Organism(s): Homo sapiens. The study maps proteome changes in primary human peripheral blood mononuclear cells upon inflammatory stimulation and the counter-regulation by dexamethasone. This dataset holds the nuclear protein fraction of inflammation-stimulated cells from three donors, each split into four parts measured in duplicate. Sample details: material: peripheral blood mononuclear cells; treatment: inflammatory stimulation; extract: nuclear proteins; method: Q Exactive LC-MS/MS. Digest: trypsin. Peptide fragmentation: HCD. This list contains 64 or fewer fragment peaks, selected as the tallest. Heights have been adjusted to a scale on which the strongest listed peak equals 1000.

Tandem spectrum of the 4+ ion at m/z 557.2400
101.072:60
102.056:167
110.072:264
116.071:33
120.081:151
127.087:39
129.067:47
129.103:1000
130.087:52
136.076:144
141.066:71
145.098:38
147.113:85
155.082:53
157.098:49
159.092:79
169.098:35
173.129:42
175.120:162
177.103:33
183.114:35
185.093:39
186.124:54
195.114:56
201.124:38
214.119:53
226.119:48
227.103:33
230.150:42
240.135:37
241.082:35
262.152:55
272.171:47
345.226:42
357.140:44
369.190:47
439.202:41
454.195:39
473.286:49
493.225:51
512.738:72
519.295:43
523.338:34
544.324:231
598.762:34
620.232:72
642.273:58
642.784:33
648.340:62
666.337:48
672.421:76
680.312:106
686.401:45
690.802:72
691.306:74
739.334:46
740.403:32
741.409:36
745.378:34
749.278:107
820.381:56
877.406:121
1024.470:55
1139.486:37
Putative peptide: KNDM[Oxidation]DEPPSGDFGGDEEKSR
Estimated probability: 90%
Runners-up: n/a
Matched intensity: 33%; Taxon: Homo sapiens; Precursor neutral mass: 2224.931 Da; Residues whose order the peaks leave open: K1-D5, G14-D15, E17-K18
Marked peaks: 175.120 is y1 | 262.152 is y2 | 519.295 is y4 | 648.340 is y5 | 820.381 is y7 | 877.406 is y8 | 439.202 is y8²⁺ | 1024.470 is y9 | 512.738 is y9²⁺ | 1139.486 is y10 | 598.762 is y11²⁺ | 642.273 is y12²⁺ | 690.802 is y13²⁺ | 739.334 is y14²⁺ | 493.225 is y14³⁺ | 620.232 is b5 | 749.278 is b6 | 226.119 is b2-NH3 | 357.140 is int(PSGD) | 454.195 is int(PPSGD) | 102.056 is imm. E | 120.081 is imm. F | 691.306 is y13²⁺ M+1